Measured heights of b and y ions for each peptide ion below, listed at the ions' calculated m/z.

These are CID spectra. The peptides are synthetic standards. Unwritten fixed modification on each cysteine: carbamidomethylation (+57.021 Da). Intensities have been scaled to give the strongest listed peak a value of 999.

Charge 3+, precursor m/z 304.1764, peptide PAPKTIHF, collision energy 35
166.086 636 y1
169.097 500 b2
197.626 409 b4++
248.150 91 b5++
259.142 999 y4++
266.150 91 b3
304.692 545 b6++
323.190 545 y5++
371.716 908 y6++
373.221 681 b7++
394.245 545 b4
407.235 681 y7++
416.229 500 y3
517.277 272 y4

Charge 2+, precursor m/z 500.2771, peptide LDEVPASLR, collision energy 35
229.118 230 b2
272.166 60 y5++
288.203 10 y2
358.161 260 b3
375.235 20 y3
446.272 30 y4
457.229 789 b4
543.325 999 y5
554.282 10 b5
625.319 10 b6
642.393 150 y6
771.436 300 y7
886.463 40 y8

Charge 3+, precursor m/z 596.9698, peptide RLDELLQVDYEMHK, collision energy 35
272.631 10 y4++
284.172 30 y2
314.177 30 b5++
354.163 130 y5++
370.719 230 b6++
385.219 40 b3
411.676 100 y6++
415.212 50 y3
434.748 100 b7++
461.210 240 y7++
484.282 120 b8++
514.262 140 b4
525.240 190 y8++
541.796 90 b9++
544.255 120 y4
581.782 140 y9++
623.327 10 b10++
627.346 839 b5
638.324 30 y10++
687.849 50 b11++
702.845 50 y11++
707.318 220 y5
740.430 490 b6
753.369 20 b12++
760.359 40 y12++
816.901 20 y13++
822.345 999 y6
868.489 390 b7
921.413 500 y7
967.557 60 b8
1049.472 120 y8
1082.584 80 b9
1505.730 10 b12

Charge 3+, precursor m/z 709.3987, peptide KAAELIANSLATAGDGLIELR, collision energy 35
271.176 21 b3
288.203 124 y2
313.697 10 b6++
322.211 21 y5++
350.721 10 y6++
400.219 51 b4
406.237 10 b8++
408.235 10 y7++
417.246 216 y3
436.745 31 y8++
449.753 31 b9++
472.264 41 y9++
506.295 51 b10++
513.303 82 b5
522.788 144 y10++
530.330 350 y4
541.814 144 b11++
558.306 82 y11++
592.338 216 b12++
614.848 134 y12++
626.387 185 b6
627.856 494 b13++
643.414 247 y5
656.367 257 b14++
658.364 82 y13++
697.424 659 b7
700.435 649 y6
715.386 41 y14++
742.391 299 b16++
750.904 144 y15++
798.933 422 b17++
807.446 103 y16++
811.467 72 b8
815.462 278 y7
855.475 443 b18++
863.989 72 y17++
872.484 999 y8
898.499 144 b9
919.997 113 b19++
928.510 62 y18++
943.521 196 y9
964.028 72 y19++
976.539 175 b20++
999.547 124 y20++
1011.583 124 b10
1044.568 93 y10
1082.620 82 b11
1115.605 41 y11
1183.668 21 b12

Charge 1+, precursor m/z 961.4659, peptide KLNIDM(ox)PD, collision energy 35
356.229 30 b3
378.133 30 y3
469.313 180 b4
493.160 40 y4
584.340 969 b5
606.244 40 y5
720.287 110 y6
731.376 999 b6
828.428 340 b7
833.371 110 y7

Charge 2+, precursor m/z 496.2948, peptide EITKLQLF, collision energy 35
166.086 999 y1
236.642 27 b4++
243.134 338 b2
279.170 797 y2
324.708 13 y5++
357.213 27 b6++
375.231 122 y6++
407.229 243 y3
413.755 459 b7++
431.773 27 y7++
472.277 67 b4
520.313 351 y4
585.361 27 b5
648.408 175 y5
713.419 135 b6
749.456 459 y6
826.503 513 b7

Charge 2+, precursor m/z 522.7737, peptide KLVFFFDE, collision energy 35
148.060 30 y1
242.186 70 b2
244.665 90 b4++
263.087 549 y2
341.255 709 b3
391.734 140 b6++
410.156 789 y3
449.247 100 b7++
488.323 679 b4
557.224 659 y4
635.392 879 b5
704.293 999 y5
782.460 829 b6
803.361 170 y6
897.487 679 b7
916.445 20 y7

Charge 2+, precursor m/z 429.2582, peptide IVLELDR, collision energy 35
213.160 320 b2
290.146 20 y2
323.182 60 y5++
326.244 40 b3
403.230 60 y3
455.286 30 b4
532.273 130 y4
568.370 10 b5
645.357 999 y5
744.425 30 y6

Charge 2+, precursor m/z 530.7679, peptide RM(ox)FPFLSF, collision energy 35
166.086 260 y1
253.118 549 y2
304.144 20 b2
348.170 20 b5++
366.202 90 y3
404.712 90 b6++
448.228 999 b7++
451.212 160 b3
513.271 200 y4
610.324 90 y5
695.333 130 b5
757.392 20 y6
808.417 879 b6
895.449 519 b7

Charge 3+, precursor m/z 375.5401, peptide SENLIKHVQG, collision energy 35
204.098 30 y2
217.082 260 b2
284.664 10 y5++
303.166 30 y3
331.125 20 b3
341.206 100 y6++
343.198 20 b6++
397.748 110 y7++
411.727 30 b7++
440.225 20 y4
444.209 70 b4
454.769 999 y8++
461.261 50 b8++
519.291 150 y9++
525.291 110 b9++
568.320 50 y5
681.404 40 y6

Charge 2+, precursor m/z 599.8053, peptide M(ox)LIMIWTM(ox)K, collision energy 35
261.127 280 b2
294.148 30 y2
347.683 10 y5++
374.211 639 b3
395.196 140 y3
413.204 20 y6++
469.746 40 y7++
505.251 210 b4
581.275 829 y4
618.335 160 b5
694.359 300 y5
804.415 80 b6
825.400 999 y6
905.462 30 b7
938.484 509 y7
1051.568 30 y8
1052.498 40 b8

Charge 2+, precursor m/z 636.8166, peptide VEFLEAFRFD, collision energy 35
229.118 136 b2
281.113 272 y2
376.187 182 b3
437.214 363 y3
489.271 182 b4
496.764 454 b8++
522.761 182 y8++
570.298 681 b9++
584.283 454 y4
587.282 91 y9++
618.313 999 b5
655.320 454 y5
689.350 227 b6
784.362 500 y6
836.419 227 b7
897.446 318 y7
992.520 681 b8
1044.515 454 y8

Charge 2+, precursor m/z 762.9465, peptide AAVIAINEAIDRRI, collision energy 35
242.150 95 b3
288.203 143 y2
355.234 48 b4
426.271 285 b5
444.304 999 y3
539.355 190 b6
585.833 48 y10++
642.375 95 y11++
653.398 95 b7
672.415 48 y5
691.909 95 y12++
697.399 523 b13++
727.428 333 y13++
743.452 190 y6
782.441 143 b8
853.478 238 b9
966.562 190 b10
1081.589 238 b11
1237.690 95 b12

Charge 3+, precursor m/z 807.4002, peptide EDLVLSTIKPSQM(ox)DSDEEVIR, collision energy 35
358.161 70 b3
457.229 90 b4
516.314 20 y4
555.243 10 y9++
570.313 110 b5
619.272 20 y10++
645.357 30 y5
657.345 50 b6
711.314 230 y12++
729.879 20 b13++
758.393 40 b7
760.384 40 y6
775.362 360 y13++
787.393 30 b14++
831.904 360 y14++
847.416 30 y7
871.477 60 b8
882.428 360 y15++
888.422 20 b16++
925.944 879 y16++
962.443 50 y8
982.486 999 y17++
999.572 30 b9
1032.020 180 y18++
1088.562 50 y19++
1096.625 10 b10
1109.478 20 y9
1123.541 20 b20++
1146.075 20 y20++
1183.657 10 b11
1421.621 20 y12